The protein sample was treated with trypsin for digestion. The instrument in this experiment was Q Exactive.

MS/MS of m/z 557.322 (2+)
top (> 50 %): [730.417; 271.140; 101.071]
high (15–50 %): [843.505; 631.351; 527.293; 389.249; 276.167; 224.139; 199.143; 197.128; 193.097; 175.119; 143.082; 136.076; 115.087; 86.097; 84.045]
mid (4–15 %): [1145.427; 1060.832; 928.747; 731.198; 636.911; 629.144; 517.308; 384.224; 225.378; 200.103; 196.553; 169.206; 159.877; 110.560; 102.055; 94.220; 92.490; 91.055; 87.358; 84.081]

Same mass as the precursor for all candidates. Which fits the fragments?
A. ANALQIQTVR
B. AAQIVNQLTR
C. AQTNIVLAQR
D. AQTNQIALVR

Best fit: B
Counting the matched b and y ions gives 1 for A, 10 for B, 2 for C and 2 for D.

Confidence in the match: 99%
Ions assigned: immonium Q-NH3 (84.045) | immonium L/I (86.097) | immonium Q (101.071) | a2 (115.087) | b2 (143.082) | y1 (175.119) | int. AQ (200.103) | b3 (271.140) | y2 (276.167) | b4 (384.224) | y3 (389.249) | y4 (517.308) | y5 (631.351) | y6 (730.417) | y7 (843.505)